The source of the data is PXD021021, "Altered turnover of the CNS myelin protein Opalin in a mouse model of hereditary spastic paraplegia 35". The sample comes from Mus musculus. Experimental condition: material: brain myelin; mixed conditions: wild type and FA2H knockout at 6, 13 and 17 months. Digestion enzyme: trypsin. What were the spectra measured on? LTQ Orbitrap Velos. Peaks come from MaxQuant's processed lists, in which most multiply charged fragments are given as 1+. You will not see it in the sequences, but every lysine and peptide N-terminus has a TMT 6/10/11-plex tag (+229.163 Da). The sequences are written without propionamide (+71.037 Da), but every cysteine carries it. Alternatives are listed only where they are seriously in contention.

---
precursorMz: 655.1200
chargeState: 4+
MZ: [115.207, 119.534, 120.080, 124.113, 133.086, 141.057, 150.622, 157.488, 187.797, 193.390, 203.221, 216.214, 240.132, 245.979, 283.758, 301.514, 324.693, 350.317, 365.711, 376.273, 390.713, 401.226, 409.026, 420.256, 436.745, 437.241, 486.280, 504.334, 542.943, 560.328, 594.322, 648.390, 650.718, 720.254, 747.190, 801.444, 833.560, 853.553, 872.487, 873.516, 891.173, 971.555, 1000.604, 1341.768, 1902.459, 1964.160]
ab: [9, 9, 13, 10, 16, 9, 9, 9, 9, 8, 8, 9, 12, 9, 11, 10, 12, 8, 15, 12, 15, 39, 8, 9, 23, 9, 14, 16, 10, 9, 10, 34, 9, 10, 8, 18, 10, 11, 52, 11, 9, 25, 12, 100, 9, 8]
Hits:
1) INCVAAVFSAPPFPAAIGSQK | probable
Modified residues: only the fixed ones; Chemical formula: C115[13C]8H195N27[15N]2O31S; Precursor error: +0.2 ppm; Share of listed intensity explained: 44%; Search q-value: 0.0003; Protein: PH and SEC7 domain-containing protein 3 (Psd3, Q2PFD7); Residues: 882-902
Matched peaks:
y11	1341.768
b6	872.487
y4	648.390
b7	971.555
b5	801.444
y2	504.334
imm F	120.080
int. PAA	240.132
y8	1000.604
y1	376.273
y4++	324.693